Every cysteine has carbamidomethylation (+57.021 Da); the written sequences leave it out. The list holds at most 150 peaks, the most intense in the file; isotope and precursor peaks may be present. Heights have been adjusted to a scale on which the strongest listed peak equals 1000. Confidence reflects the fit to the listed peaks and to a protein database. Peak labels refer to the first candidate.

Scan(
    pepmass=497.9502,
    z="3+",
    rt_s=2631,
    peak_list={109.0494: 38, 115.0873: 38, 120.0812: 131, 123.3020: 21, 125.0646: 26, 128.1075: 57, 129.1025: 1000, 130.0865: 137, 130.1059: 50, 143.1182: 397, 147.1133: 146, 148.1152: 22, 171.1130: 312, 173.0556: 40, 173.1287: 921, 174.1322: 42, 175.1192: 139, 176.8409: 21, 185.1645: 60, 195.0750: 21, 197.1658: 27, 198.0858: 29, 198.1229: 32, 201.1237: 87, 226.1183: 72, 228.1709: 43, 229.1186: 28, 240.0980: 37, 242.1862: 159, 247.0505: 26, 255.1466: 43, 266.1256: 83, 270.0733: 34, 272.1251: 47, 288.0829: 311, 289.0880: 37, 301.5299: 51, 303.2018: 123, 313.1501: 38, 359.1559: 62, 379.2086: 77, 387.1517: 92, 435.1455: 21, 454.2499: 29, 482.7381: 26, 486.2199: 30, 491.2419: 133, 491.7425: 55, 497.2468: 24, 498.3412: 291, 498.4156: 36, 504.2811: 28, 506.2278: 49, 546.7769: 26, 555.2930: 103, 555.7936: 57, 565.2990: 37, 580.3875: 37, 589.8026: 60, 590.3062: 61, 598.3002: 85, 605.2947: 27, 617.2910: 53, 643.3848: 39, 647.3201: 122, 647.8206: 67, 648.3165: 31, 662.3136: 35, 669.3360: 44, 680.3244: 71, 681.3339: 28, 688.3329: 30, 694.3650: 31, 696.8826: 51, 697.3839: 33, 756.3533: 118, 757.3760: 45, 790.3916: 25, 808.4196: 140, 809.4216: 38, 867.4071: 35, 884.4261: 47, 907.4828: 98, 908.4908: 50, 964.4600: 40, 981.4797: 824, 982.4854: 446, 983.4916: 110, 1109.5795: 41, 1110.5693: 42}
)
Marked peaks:
175.12 y1
226.12 y3^2
598.30 y4
669.34 y5
884.43 y7
981.48 y8
491.24 y8^2
1109.58 y9
555.29 y9^2
696.88 y12^2
171.11 b2
867.41 y7-NH3
964.46 y8-NH3
482.74 y8-NH3^2
546.78 y9-NH3^2
143.12 a2
242.19 a3
313.15 internal-PQS
120.08 imm(F)
491.74 y8^2 iso1
555.79 y9^2 iso1
697.38 y12^2 iso1
982.49 y8 iso1
983.49 y8 iso2
Candidate peptides:
#1 VAVLKPQSAFFER - confident, 99%
Modified residues: none
Formula: C70H110N18O18
Precursor error: +2.8 ppm
Intensity explained: 37%
Cleavages seen: 9 of 12
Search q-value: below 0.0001
From protein: Orotidine 5'-phosphate decarboxylase (pyrF, A0ABY6I2M1)
Measured neutral mass: 1490.829 Da

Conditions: The sample was obtained from Streptomyces peucetius subsp. caesius. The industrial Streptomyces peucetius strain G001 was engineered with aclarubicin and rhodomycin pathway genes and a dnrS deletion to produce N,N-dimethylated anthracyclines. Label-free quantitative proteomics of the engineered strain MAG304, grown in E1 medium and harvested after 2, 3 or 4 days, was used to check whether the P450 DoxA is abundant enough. Proteolysis: trypsin. The peptide ions were fragmented by HCD; the mass spectrometer was Q Exactive HF.